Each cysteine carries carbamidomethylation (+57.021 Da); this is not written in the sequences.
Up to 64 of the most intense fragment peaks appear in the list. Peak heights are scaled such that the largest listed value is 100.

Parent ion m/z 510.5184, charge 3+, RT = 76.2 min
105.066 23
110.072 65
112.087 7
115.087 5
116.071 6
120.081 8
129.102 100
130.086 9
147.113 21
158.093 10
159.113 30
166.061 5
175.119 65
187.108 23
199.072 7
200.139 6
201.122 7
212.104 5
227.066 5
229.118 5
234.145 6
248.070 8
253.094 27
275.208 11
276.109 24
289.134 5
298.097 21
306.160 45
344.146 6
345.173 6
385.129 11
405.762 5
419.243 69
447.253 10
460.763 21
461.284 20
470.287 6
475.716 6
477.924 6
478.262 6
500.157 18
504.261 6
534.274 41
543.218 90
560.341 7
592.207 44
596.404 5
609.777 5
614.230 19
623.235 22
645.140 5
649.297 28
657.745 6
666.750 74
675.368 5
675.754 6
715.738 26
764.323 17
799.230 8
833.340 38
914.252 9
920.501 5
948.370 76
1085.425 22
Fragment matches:
175.119: y1 +R
306.160: y2 +M
419.243: y3 +I
534.274: y4 +D
649.297: y5 +D
764.323: y6 +D
592.207: y9^2+ +HDS(ph)
715.738: y11^2+ +SC
187.108: b2 +VS
158.093: y1-17
289.134: y2-17
833.340: y7-98
948.370: y8-98
1085.425: y9-98
543.218: y9-98^2+
623.235: y10-98^2+
666.750: y11-98^2+
159.113: a2
201.122: internal DI-28
229.118: internal DI
248.070: internal SC
253.094: internal HD
298.097: internal CH
344.146: internal DDI
385.129: internal SCH
500.157: internal SCHD
110.072: imm H
112.087: imm R-17
Peptide: VSCHDS(ph)DDDIMR
Estimated confidence: firm, 99%
Competing matches: none close
Elemental formula: C55H89N18O27PS2
Theoretical neutral mass: 1528.5324 Da
Share of listed intensity explained: 68%
Bond coverage: 9 of 11
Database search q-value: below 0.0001
Neutral mass: 1528.533 Da

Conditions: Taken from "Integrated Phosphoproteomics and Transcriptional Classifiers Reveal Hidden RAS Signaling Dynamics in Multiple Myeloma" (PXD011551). Organism(s): Homo sapiens. Sample details: health: multiple myeloma; strain: MM.1S; extract: phosphopeptide enrichment (Fe3+-IMAC). The sample was digested using trypsin. Instrument used: Q Exactive Plus. Fragmentation used: HCD.